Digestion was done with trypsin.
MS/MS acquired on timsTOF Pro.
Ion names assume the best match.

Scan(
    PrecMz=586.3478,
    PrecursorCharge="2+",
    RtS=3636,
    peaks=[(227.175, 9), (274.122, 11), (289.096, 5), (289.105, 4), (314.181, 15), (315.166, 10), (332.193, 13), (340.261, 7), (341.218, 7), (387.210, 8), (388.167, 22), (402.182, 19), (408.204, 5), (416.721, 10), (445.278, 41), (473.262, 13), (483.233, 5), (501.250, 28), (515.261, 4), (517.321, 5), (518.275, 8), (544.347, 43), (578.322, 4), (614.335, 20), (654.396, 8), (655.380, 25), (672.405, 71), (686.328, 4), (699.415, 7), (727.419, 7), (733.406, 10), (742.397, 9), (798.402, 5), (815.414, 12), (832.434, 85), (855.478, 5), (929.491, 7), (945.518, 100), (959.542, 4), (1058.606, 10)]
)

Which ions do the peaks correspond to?
332.193 (y3 +QGK), 445.278 (y4 +L), 544.347 (y5 +V), 672.405 (y6 +Q), 832.434 (y7 +C[+57.0215]), 416.721 (y7(2+)), 945.518 (y8 +L), 473.262 (y8(2+)), 1058.606 (y9 +L), 227.175 (b2 +LL), 340.261 (b3 +L), 727.419 (b6 +C[+57.0215]QV), 314.181 (y3-H2O), 315.166 (y3-NH3), 655.380 (y6-NH3), 815.414 (y7-NH3), 408.204 (y7-NH3(2+)), 274.122 (internal LC[+57.0215]), 289.096 (internal C[+57.0215]Q), 341.218 (internal QVL), 388.167 (internal C[+57.0215]QV), 402.182 (internal LC[+57.0215]Q), 501.250 (internal LC[+57.0215]QV), 515.261 (internal LLC[+57.0215]Q)

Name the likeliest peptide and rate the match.
LLLC[+57.0215]QVLQGK
ID confidence: 0.99
Alternative assignments: none found

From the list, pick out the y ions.
y3, y4, y5, y6, y7, y8 and y9.

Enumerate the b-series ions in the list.
b2, b3 and b6.

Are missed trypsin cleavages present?
No site was missed.

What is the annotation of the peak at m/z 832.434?
m/z: 832.434 | Ion: y7 | Description: the last 7 residues (CQVLQGK), charge 1+